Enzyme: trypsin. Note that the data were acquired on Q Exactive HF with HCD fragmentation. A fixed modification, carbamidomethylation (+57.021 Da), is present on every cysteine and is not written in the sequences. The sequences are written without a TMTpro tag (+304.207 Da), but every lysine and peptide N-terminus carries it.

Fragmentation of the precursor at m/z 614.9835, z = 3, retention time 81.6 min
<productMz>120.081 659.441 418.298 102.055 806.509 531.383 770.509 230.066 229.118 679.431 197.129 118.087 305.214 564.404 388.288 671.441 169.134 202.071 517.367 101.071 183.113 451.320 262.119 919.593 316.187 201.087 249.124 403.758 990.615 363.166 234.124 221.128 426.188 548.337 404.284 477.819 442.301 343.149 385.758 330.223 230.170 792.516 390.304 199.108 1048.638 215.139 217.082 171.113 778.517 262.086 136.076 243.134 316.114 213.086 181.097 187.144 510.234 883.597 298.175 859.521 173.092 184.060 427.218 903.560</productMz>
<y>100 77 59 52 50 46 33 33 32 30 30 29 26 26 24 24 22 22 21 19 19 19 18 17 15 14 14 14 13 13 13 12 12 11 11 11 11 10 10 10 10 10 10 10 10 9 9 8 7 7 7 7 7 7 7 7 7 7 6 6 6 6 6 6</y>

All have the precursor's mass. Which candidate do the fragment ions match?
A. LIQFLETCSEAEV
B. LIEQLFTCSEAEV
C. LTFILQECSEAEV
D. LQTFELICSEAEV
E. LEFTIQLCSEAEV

LIQFLETCSEAEV, listed as A. Ion matches (b and y): 7 for A, 4 for B, 2 for C, 2 for D and 2 for E.

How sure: 0.90
Assigned peaks:
Imm-Q 101.071
Imm-E 102.055
y1 118.087
Imm-F 120.081
y2-18 229.118
cleaved tag 305.214
a1 390.304
b1 418.298
b2 531.383
b3 659.441
a4 778.517
b4 806.509
b5 919.593
b6 1048.638